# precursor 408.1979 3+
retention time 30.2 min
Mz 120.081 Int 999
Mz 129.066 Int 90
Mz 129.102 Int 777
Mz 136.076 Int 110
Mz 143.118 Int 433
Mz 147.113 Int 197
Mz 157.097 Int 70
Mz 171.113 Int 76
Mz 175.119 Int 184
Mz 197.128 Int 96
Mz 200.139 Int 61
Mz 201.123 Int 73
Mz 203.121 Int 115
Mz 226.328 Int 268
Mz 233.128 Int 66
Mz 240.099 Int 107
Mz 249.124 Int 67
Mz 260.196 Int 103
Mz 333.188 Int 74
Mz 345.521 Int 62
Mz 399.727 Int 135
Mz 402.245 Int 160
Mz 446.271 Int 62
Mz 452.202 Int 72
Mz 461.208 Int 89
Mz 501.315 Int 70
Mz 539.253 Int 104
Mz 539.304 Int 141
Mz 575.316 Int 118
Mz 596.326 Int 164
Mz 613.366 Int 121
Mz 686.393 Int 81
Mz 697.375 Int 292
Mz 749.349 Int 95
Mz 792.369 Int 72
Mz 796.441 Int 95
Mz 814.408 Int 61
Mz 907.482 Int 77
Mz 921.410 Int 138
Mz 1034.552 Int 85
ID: MVDKMDQDLK (0.90)
Mods: none; Protein: Synaptosomal-associated protein 29 (Snap29, Q9Z2P6); Organism: Rattus norvegicus; Neutral mass: 1221.572 Da; Order not shown by the fragments: M1-K4, M5-D8
Ions assigned:
mz,ion
147.113,y1
260.196,y2
749.349,y6
129.102,y1-18
203.121,a2

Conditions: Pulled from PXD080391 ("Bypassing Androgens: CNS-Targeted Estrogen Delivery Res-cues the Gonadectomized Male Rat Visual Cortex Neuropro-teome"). organism=Rattus norvegicus. Recorded for this sample: strain: Brown Norway; material: visual cortex; treatment: orchiectomy. Proteins were digested with trypsin. For these measurements the instrument was Orbitrap Exploris 480.